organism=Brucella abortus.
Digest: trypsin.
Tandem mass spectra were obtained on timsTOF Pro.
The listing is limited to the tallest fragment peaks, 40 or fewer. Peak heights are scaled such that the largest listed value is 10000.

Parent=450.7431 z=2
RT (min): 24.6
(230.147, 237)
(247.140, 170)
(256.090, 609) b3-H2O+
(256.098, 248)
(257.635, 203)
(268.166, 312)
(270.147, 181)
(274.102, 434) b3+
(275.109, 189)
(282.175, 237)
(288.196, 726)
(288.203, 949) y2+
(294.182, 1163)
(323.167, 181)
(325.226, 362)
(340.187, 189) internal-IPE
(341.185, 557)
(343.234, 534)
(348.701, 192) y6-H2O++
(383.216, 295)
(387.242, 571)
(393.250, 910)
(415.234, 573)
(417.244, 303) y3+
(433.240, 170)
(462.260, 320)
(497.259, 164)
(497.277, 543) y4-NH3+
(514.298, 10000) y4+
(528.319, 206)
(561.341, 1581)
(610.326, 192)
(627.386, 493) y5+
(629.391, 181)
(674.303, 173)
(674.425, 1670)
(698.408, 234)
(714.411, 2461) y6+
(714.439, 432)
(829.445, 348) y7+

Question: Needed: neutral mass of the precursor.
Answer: It comes to 899.472 Da, via (m/z − 1.00728) × 2.

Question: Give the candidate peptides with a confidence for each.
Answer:
  ADSIPELR	confident, 99%